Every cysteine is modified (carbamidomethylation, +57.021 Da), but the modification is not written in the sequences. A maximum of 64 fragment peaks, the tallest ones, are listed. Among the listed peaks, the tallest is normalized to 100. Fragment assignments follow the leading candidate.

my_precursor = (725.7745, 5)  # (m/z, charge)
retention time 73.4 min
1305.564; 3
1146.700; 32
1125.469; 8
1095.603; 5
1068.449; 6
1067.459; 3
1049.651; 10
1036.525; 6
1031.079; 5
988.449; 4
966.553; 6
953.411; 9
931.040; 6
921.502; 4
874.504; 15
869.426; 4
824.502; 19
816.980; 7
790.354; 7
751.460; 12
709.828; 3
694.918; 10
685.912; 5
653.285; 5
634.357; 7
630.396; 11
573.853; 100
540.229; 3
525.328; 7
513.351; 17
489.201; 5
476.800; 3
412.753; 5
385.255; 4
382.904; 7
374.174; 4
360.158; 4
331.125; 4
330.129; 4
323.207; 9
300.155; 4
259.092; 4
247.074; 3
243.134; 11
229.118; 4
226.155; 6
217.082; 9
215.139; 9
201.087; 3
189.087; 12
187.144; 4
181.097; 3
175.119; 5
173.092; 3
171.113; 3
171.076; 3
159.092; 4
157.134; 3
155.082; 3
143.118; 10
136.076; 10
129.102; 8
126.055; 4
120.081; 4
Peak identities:
mz,ion
175.119,y1
385.255,y3
513.351,y4
824.502,y7
412.753,y7 2+
476.800,y8 2+
1049.651,y9
525.328,y9 2+
1146.700,y10
573.853,y10 2+
382.904,y10 3+
630.396,y11 2+
694.918,y12 2+
751.460,y13 2+
816.980,y14 2+
931.040,y16 2+
966.553,y17 2+
1031.079,y18 2+
1095.603,y19 2+
217.082,b2
331.125,b3
790.354,b6
953.411,b7
1067.459,b8
685.912,y12-H2O 2+
1305.564,b11-NH3
653.285,b11-NH3 2+
709.828,b12-NH3 2+
988.449,b17-NH3 2+
189.087,a2
155.082,int(GP)
173.092,int(EA-CO)
187.144,int(TL-CO)
201.087,int(EA)
215.139,int(TL)
226.155,int(PK)
229.118,int(LD)
243.134,int(LE)
247.074,int(DM)
259.092,int(EE)
300.155,int(ALD)
323.207,int(PPK)
330.129,int(EEA)
360.158,int(LDM)
374.174,int(MLE)
489.201,int(DMLE)
634.357,int(PPKPVD)
136.076,Y immonium
159.092,W immonium
Ranking:
#1 SENMK(+14.02)WYNGPTLEEALDMLEIPPKPVDKPLR: very likely, 85%
Calculated monoisotopic mass: 3623.8368 Da | Precursor mass error: -0.2 ppm | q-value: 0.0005 | Neutral mass: 3623.836 Da | Order not fixed by the main ion series: S1-E2, M4-W6, G9-L12, L16-D17, P25-D27, P29-L30

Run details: Protease for the digest: trypsin. Acquisition: HCD on Orbitrap Exploris 480.